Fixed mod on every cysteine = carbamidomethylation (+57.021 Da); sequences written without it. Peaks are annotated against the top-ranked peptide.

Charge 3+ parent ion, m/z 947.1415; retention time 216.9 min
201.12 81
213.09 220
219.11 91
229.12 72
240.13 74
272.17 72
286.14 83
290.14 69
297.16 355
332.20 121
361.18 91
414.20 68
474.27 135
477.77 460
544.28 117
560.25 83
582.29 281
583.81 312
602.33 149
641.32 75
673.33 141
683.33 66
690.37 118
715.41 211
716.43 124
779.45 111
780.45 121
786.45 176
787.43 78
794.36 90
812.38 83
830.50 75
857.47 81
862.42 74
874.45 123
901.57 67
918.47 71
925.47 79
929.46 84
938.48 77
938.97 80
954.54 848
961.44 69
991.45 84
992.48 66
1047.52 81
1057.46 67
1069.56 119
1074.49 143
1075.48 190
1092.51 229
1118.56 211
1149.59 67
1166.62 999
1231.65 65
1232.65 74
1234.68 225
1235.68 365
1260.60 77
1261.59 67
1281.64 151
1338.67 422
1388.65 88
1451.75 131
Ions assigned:
290.14	y2
361.18	y3
474.27	y4
602.33	y5
715.41	y6
786.45	y7
954.54	y9
477.77	y9(2+)
1069.56	y10
1166.62	y11
583.81	y11(2+)
1281.64	y12
641.32	y12(2+)
1338.67	y13
1451.75	y14
874.45	y17(2+)
219.11	b2
332.20	b3
690.37	b6
862.42	b8
991.45	b9
1092.51	b10
1260.60	b12
1388.65	b13
1149.59	y11-NH3
560.25	b5-NH3
673.33	b6-NH3
1074.49	b10-H2O
1075.48	b10-NH3
213.09	int(DP)
240.13	int(PAA)
286.14	int(LGD)
297.16	int(PAQ)
414.20	int(QLGD)
582.29	int(PAQLGD)
Peptide candidates:
1. FALMNLGDETPAQLGDPDPAALQLADR | 99%
PTMs: none
Elemental formula: C123H195N33O42S
Explained intensity: 71%
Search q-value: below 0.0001

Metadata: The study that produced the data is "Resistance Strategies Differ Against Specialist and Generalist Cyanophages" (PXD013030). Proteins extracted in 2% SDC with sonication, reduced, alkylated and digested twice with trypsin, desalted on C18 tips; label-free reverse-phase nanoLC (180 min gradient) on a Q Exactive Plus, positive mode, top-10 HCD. Digestion of the proteins employed trypsin. These are HCD spectra.